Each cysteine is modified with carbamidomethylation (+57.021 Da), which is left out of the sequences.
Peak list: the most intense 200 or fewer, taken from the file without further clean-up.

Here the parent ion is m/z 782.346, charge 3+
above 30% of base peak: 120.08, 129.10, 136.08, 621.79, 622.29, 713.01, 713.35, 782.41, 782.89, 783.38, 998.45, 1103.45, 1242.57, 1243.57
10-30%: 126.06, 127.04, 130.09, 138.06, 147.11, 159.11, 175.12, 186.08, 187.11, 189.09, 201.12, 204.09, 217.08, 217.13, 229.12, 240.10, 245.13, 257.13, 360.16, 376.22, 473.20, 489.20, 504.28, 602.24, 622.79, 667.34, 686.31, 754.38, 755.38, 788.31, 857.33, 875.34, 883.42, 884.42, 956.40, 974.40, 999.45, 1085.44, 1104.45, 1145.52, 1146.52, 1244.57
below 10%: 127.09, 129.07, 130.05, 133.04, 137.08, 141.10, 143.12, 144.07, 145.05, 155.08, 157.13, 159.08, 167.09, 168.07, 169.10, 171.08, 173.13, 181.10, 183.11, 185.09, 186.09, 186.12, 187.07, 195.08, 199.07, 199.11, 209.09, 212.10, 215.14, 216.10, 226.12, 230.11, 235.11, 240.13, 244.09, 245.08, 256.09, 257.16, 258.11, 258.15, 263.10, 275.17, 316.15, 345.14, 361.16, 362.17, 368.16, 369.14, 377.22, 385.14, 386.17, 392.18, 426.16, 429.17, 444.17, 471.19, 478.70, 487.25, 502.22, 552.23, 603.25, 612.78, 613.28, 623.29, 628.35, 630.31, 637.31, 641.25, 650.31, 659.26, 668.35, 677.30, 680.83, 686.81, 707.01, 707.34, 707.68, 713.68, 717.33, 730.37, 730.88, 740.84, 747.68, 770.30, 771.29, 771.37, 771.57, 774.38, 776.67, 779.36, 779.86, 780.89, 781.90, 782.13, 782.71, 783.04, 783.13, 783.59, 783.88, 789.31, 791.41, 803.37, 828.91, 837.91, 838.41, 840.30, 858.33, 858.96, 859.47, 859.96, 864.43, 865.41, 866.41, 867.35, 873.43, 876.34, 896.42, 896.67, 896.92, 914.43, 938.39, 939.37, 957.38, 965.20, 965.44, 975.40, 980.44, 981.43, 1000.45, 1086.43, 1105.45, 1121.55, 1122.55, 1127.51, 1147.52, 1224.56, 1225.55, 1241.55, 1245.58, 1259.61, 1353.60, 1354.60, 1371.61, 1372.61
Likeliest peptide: SEQQEGESVEPFDESYQTQK (99%)
Modified residues: none | Matched intensity: 65% | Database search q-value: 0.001 | From protein: Titin-like protein (Bmtitin1, Q8T102) | Location: 1405-1424 | Organism: Bombyx mori | Measured neutral mass: 2344.016 Da | Peptide ends: one end was not made by the enzyme
Peak identities: {"147.11": "y1", "275.17": "y2", "376.22": "y3", "504.28": "y4", "667.34": "y5", "754.38": "y6", "883.42": "y7", "998.45": "y8", "1145.52": "y9", "1242.57": "y10", "621.79": "y10^2", "1371.61": "y11", "686.31": "y11^2", "779.36": "y13^2", "217.08": "b2", "345.14": "b3", "473.20": "b4", "602.24": "b5", "659.26": "b6", "788.31": "b7", "875.34": "b8", "974.40": "b9", "1103.45": "b10", "129.10": "y1-H2O", "130.09": "y1-NH3", "257.16": "y2-H2O", "258.15": "y2-NH3", "487.25": "y4-NH3", "865.41": "y7-H2O", "980.44": "y8-H2O", "1127.51": "y9-H2O", "1224.56": "y10-H2O", "1225.55": "y10-NH3", "612.78": "y10-H2O^2", "1353.60": "y11-H2O", "677.30": "y11-H2O^2", "199.07": "b2-H2O", "770.30": "b7-H2O", "857.33": "b8-H2O", "956.40": "b9-H2O", "957.38": "b9-NH3", "1085.44": "b10-H2O", "189.09": "a2", "776.67": "precursor-NH3^3", "159.08": "internal EG-CO", "159.11": "internal SV-CO", "169.10": "internal SV-H2O", "187.07": "internal EG", "187.11": "internal SV", "201.12": "internal VE-CO", "212.10": "internal QT-H2O", "217.13": "internal PF-CO", "229.12": "internal VE", "230.11": "internal QT", "235.11": "internal FD-CO", "240.10": "internal EQ-H2O", "245.08": "internal DE", "245.13": "internal PF", "257.13": "internal QQ", "258.11": "internal EQ", "263.10": "internal FD", "316.15": "internal ESV", "360.16": "internal PFD", "368.16": "internal EQQ-H2O", "386.17": "internal EQQ", "444.17": "internal QEGE", "489.20": "internal EPFD", "120.08": "imm F", "136.08": "imm Y", "137.08": "imm Y 13C", "361.16": "internal PFD 13C", "377.22": "y3 13C", "603.25": "b5 13C", "613.28": "y10-H2O^2 13C", "622.29": "y10^2 13C", "622.79": "y10^2 13C2", "623.29": "y10^2 13C3", "668.35": "y5 13C", "686.81": "y11^2 13C", "755.38": "y6 13C", "779.86": "y13^2 13C", "789.31": "b7 13C", "858.33": "b8-H2O 13C", "876.34": "b8 13C", "884.42": "y7 13C", "999.45": "y8 13C", "1000.45": "y8 13C2", "1086.43": "b10-H2O 13C", "1104.45": "b10 13C", "1105.45": "b10 13C2", "1146.52": "y9 13C", "1147.52": "y9 13C2", "1243.57": "y10 13C", "1244.57": "y10 13C2", "1245.58": "y10 13C3", "1354.60": "y11-H2O 13C", "1372.61": "y11 13C"}

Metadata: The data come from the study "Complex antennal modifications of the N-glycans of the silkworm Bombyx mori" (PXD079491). Source organism: Bombyx mori. Sample conditions: extract: HILIC glycopeptide enrichment, trypsin in-solution digest. The digestion used trypsin. Instrument and fragmentation method: Q Exactive HF, HCD.